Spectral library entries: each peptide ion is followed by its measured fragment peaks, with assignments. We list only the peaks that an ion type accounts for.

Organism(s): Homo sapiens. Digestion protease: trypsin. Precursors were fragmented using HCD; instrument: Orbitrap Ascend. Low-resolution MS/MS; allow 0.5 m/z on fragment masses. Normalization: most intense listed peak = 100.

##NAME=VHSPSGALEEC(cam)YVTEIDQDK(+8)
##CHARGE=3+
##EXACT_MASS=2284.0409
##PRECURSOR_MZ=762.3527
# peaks
Peak: 211.09 / 27 <b4++>
Peak: 270.09 / 38 <y2>
Peak: 324.13 / 26 <b3>
Peak: 508.33 / 39 <b5>
Peak: 513.30 / 47 <y4>
Peak: 618.31 / 36 <b7-H2O>
Peak: 626.37 / 84 <y5>
Peak: 636.35 / 81 <b7>
Peak: 749.46 / 45 <b8>
Peak: 755.36 / 32 <y6>
Peak: 856.43 / 100 <y7>
Peak: 857.37 / 33 <y7 isotope>
Peak: 878.48 / 39 <b9>
Peak: 955.47 / 72 <y8>
Peak: 981.33 / 92 <y17++>
Peak: 1167.50 / 35 <b11>
Confidence in the match: 99%

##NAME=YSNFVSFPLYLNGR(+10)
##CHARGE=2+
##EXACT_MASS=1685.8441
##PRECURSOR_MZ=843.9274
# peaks
Peak: 185.04 / 11 <y1>
Peak: 233.07 / 6 <b2-H2O>
Peak: 234.10 / 10 <b2-NH3>
Peak: 242.10 / 7 <y2>
Peak: 347.15 / 8 <b3-H2O>
Peak: 365.10 / 14 <b3>
Peak: 469.28 / 6 <y4>
Peak: 484.19 / 12 <a4>
Peak: 512.24 / 11 <b4>
Peak: 583.30 / 7 <a5>
Peak: 632.34 / 9 <y5>
Peak: 670.44 / 4 <a6>
Peak: 824.54 / 6 <y7-H2O>
Peak: 989.59 / 29 <y8>
Peak: 1076.62 / 100 <y9>
Peak: 1175.67 / 40 <y10>
Peak: 1322.76 / 13 <y11>
Confidence in the match: 99%